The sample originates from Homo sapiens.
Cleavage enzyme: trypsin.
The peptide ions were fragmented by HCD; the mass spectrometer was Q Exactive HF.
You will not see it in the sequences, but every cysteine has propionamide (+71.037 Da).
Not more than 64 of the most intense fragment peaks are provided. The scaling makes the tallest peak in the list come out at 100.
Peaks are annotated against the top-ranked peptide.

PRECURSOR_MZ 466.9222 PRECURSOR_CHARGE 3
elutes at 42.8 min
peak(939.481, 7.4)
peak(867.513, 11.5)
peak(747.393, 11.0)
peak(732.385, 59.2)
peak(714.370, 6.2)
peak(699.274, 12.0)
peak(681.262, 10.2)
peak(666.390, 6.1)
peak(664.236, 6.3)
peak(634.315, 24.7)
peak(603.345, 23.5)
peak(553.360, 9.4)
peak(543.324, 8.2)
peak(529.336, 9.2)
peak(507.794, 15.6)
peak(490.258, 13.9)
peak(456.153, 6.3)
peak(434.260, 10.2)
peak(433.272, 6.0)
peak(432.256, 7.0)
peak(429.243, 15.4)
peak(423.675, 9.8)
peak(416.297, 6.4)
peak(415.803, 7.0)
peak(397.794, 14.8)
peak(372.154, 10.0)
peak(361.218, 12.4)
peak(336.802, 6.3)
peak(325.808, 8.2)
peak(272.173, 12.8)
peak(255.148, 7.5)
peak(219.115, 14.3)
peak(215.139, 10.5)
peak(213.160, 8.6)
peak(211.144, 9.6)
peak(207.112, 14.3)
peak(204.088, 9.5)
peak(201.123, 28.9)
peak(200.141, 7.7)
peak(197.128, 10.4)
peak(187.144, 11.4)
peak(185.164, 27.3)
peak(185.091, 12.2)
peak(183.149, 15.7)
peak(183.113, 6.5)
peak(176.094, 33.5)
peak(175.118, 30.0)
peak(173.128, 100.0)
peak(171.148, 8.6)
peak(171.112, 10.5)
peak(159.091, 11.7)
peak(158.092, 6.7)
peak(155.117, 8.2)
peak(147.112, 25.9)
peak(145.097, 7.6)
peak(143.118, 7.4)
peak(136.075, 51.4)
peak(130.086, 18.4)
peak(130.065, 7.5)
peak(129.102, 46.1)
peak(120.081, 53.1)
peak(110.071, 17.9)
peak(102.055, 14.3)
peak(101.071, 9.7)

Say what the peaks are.
175.118 (y1) | 416.297 (y3) | 553.360 (y4) | 867.513 (y8) | 434.260 (y8^2) | 507.794 (y9^2) | 158.092 (y1-NH3) | 200.141 (y3-NH3^2) | 185.091 (a2) | 110.071 (imm(H)) | 120.081 (imm(F))

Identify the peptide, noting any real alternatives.
DPTAFGSGIHKIR - 0.99
Likely also present: SIELESVR, charge 2, m/z 466.76; its peaks: 201.123 (b2) | 361.218 (y3) | 490.258 (y4) | 603.345 (y5) | 732.385 (y6)